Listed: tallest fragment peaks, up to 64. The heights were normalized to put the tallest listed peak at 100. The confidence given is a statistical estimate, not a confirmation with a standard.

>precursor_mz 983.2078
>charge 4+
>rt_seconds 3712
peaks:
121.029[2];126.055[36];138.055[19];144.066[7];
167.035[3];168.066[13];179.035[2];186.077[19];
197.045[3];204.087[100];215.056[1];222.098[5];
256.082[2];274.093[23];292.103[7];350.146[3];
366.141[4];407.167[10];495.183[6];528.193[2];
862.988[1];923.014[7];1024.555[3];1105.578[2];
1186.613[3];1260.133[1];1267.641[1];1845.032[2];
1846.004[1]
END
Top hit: no reliable match
Precursor neutral mass: 3928.802 Da

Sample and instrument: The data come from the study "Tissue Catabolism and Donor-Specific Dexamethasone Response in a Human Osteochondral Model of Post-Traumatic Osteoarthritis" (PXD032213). Sample origin: Homo sapiens. Sample conditions: material: articular cartilage; clinical group: normal (Collins grade 0-1); treatment: no treatment; time: 21 days culture; medium: low-glucose phenol red-free DMEM. Digestion was done with trypsin. The instrument in this experiment was Q Exactive HF-X; ions were fragmented by HCD.